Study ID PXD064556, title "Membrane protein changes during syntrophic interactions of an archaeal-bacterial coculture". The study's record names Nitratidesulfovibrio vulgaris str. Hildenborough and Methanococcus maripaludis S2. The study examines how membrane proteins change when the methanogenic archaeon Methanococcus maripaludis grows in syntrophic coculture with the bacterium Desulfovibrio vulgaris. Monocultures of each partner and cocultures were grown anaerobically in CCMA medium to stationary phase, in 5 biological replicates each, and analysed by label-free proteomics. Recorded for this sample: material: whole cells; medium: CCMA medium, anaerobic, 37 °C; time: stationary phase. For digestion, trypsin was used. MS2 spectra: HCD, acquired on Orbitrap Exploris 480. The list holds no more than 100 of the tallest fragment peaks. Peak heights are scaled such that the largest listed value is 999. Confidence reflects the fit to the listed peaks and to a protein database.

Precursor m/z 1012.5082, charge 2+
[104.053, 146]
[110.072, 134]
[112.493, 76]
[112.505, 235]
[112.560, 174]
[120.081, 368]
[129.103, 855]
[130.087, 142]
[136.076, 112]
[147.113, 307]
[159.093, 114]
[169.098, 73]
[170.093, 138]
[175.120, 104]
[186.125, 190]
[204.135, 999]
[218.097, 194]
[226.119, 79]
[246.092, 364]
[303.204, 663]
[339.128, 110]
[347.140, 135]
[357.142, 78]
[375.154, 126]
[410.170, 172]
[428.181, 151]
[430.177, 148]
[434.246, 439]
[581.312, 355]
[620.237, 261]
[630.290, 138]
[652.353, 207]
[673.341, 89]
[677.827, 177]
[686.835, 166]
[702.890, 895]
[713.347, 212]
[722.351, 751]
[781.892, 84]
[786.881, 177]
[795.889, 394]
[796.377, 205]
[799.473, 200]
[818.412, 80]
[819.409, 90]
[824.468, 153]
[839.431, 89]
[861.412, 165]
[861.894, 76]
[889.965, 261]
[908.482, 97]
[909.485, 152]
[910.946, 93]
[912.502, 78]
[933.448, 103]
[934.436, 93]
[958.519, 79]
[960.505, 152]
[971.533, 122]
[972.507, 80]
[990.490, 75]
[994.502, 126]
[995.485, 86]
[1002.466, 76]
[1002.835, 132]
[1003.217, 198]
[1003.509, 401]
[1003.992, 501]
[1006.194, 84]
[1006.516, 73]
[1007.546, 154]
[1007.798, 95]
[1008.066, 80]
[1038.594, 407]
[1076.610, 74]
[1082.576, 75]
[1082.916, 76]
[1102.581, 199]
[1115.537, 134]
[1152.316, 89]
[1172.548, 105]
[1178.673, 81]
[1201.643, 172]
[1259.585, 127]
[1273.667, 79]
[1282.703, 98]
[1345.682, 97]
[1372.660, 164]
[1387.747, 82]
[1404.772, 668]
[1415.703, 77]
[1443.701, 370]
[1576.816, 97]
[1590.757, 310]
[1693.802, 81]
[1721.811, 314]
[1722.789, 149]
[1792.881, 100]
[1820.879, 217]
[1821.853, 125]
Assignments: y2 204.135; y13^2+ 702.890; y1-H2O 129.103; b14^2+ 722.351; y13 1404.772; y3 303.204; parent-NH3^2+ 1003.992; y4 434.246; parent-H2O^2+ 1003.509; b15^2+ 795.889; b14 1443.701; imm(F) 120.081; b2 246.092; y5 581.312; b16 1721.811; b15 1590.757; y1 147.113; y17^2+ 889.965; b6 620.237; b17 1820.879; b14-H2O^2+ 713.347; y6 652.353; a2 218.097; y2-H2O 186.125; b13-H2O^2+ 677.827; b15-H2O^2+ 786.881; b13^2+ 686.835; b16^2+ 861.412; b13 1372.660; y9 909.485; b4-H2O 430.177; imm(M) 104.053; y1-NH3 130.087; b12^2+ 630.290; b3 347.140; b12 1259.585; internal TTGD 375.154; b11 1172.548; a17 1792.881; y15 1576.816; b17^2+ 910.946; y16^2+ 839.431; y13-NH3 1387.747; a16 1693.802; y11 1178.673; a14 1415.703
Sequence: NMTTGDPERLGSLAFMVGK 99%
PTMs: none
Elemental formula: C86H142N24O28S2
Precursor error: +7.5 ppm
Share of listed intensity explained: 67%
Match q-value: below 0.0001
Protein match: Elongation factor G (DVU_0881, Q72DP8)
Protein positions: 333-351